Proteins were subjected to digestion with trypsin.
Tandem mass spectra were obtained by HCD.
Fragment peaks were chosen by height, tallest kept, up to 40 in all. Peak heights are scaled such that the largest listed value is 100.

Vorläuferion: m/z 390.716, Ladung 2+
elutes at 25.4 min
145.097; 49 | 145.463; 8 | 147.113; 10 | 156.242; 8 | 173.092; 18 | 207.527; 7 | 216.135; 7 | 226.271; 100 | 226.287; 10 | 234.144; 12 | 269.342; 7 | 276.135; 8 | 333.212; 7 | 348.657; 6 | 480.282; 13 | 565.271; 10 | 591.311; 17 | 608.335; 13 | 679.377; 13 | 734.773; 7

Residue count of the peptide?
Residues: 7.

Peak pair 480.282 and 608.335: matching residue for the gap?
The step is 128.053; glutamine (Q) has residue mass 128.059 and matches it.

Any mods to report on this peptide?
No, nothing to report.

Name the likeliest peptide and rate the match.
TAQFVSK (secure, 99%)

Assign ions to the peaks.
a2 145.097, y1 147.113, b2 173.092, y2-H2O 216.135, y2 234.144, int. QF 276.135, y3 333.212, y4 480.282, y5-NH3 591.311, y5 608.335, y6 679.377

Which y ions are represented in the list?
y1, y2, y3, y4, y5 and y6.

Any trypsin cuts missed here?
It has none.

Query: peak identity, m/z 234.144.
The peak at m/z 234.144 comes from y2, that is, the last 2 residues (SK), charge 1+.